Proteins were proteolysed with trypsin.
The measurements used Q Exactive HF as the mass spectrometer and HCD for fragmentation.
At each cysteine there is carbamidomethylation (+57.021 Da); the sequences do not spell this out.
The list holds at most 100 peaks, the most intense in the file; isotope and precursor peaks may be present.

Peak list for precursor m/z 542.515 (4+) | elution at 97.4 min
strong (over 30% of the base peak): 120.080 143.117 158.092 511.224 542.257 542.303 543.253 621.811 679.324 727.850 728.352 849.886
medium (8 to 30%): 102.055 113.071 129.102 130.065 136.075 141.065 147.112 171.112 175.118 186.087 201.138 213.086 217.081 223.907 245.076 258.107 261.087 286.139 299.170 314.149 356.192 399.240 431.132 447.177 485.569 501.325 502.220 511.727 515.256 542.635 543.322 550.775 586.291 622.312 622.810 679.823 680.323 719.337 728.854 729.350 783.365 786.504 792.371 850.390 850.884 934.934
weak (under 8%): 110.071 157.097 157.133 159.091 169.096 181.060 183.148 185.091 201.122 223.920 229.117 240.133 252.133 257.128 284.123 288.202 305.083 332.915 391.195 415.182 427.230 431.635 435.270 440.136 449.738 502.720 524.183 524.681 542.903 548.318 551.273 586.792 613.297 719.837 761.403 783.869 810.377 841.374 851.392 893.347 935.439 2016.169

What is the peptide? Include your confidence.
NALGIDEPDAAAMHMEIGRR (prob. 0.99)

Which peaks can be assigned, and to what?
{"102.055": "Imm-E", "110.071": "Imm-H", "143.117": "int LG-CO", "158.092": "a2", "171.112": "int LG", "175.118": "y1", "185.091": "int PD-CO", "186.087": "b2", "201.122": "int ID-CO", "213.086": "int PD", "217.081": "int DE-CO", "229.117": "int ID", "245.076": "int DE", "258.107": "int DAA", "261.087": "int ME", "284.123": "int PDA", "286.139": "int GID", "299.170": "b3", "356.192": "b4", "391.195": "y10^3", "415.182": "int GIDE", "449.738": "y7^2", "485.569": "y13^3", "501.325": "y4", "515.256": "y8^2", "550.775": "y9^2", "551.273": "y9^2 isotope", "586.291": "y10^2", "586.792": "y10^2 isotope", "613.297": "y11-NH3^2", "621.811": "y11^2", "622.312": "y11^2 isotope", "622.810": "y11^2 2nd isotope", "679.324": "y12^2", "679.823": "y12^2 isotope", "680.323": "y12^2 2nd isotope", "719.337": "y13-NH3^2", "719.837": "y13-NH3^2 isotope", "727.850": "y13^2", "728.352": "y13^2 isotope", "728.854": "y13^2 2nd isotope", "729.350": "y13^2 3rd isotope", "761.403": "y6", "783.365": "y14-H2O^2", "783.869": "y14-H2O^2 isotope", "792.371": "y14^2", "841.374": "y15-NH3^2", "849.886": "y15^2", "850.390": "y15^2 isotope", "850.884": "y15^2 2nd isotope", "851.392": "y15^2 3rd isotope", "934.934": "y17^2", "935.439": "y17^2 isotope"}